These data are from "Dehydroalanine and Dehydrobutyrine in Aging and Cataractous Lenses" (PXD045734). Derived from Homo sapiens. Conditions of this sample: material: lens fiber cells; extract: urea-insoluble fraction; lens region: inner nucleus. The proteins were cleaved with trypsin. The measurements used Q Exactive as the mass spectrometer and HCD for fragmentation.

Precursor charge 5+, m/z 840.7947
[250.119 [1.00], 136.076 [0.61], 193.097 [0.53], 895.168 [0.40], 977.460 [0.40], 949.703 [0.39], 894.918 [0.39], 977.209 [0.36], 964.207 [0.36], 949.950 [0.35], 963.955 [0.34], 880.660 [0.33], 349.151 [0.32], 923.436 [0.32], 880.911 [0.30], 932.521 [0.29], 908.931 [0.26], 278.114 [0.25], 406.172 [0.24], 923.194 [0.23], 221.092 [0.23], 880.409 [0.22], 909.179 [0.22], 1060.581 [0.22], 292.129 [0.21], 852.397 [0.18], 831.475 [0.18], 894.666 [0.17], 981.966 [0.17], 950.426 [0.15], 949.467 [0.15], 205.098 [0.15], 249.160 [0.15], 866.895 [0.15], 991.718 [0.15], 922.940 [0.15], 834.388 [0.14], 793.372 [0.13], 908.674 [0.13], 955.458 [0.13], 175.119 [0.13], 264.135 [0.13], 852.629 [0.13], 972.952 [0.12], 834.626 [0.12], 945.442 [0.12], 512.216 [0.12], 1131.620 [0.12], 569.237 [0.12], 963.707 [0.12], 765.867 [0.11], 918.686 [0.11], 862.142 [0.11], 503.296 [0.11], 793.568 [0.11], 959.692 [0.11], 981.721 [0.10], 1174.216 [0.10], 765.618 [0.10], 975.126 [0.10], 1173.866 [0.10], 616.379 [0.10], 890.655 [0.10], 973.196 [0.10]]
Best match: none found
Precursor neutral mass: 4198.937 Da